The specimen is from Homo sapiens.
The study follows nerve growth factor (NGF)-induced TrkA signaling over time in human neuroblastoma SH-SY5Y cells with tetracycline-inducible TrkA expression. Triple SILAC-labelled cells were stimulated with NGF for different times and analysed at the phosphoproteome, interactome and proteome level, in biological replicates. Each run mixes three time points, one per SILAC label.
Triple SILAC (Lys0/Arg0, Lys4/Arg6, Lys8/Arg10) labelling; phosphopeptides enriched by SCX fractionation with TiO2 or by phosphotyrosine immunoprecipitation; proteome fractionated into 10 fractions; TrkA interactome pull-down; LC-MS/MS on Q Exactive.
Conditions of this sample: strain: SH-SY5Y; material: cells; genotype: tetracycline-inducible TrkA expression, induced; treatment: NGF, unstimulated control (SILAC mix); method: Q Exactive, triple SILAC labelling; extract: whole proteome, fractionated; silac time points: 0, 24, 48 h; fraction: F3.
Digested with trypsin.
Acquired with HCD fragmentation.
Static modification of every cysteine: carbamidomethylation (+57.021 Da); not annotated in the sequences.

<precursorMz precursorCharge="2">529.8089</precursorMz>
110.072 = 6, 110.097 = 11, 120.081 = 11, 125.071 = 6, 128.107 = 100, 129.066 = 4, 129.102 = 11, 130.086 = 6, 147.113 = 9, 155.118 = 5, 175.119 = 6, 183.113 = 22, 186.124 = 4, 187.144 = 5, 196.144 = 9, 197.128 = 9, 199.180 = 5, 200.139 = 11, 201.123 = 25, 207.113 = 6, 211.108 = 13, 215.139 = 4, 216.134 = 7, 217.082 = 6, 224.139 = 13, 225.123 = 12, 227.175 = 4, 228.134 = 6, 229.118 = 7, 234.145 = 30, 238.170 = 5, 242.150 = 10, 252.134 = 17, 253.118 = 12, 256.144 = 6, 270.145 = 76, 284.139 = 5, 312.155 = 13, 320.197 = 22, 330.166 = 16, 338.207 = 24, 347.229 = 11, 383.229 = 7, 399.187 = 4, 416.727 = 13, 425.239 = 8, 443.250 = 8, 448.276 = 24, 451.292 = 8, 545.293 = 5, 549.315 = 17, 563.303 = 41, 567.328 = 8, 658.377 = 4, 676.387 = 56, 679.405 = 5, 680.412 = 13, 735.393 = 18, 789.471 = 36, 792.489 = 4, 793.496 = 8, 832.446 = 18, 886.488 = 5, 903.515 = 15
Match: [Acetyl]-LNILDTLSK
Posterior probability: 0.99
Theoretical neutral mass: 1057.6019 Da
Precursor mass error: +1.2 ppm
Intensity explained: 68%
Bond coverage: 8 of 8
Protein's organism: Homo sapiens
Neutral mass: 1057.603 Da
Order not shown by the fragments: none
Peak identities: 128.107 a(1)+, 270.145 b(2)+, 676.387 y(6)+, 563.303 y(5)+, 789.471 y(7)+, 234.145 y(2)+, 201.123 internal LS, 448.276 y(4)+, 183.113 internal LS-H2O, 252.134 b(2)-H2O+, 330.166 internal LDT, 903.515 y(8)+, 312.155 internal LDT-H2O, 253.118 b(2)-NH3+, 200.139 internal NI-CO, 347.229 y(3)+, 129.102 y(1)-H2O+, 242.150 a(2)+, 147.113 y(1)+, 197.128 internal TL-H2O, 443.250 internal ILDT, 229.118 internal LD, 383.229 b(3)+, 216.134 y(2)-H2O+, 217.082 internal DT, 130.086 y(1)-NH3+, 228.134 internal NI, 886.488 y(8)-NH3+, 187.144 internal TL-CO, 199.180 internal IL-CO, 545.293 y(5)-H2O+, 215.139 internal TL, 227.175 internal IL, 658.377 y(6)-H2O+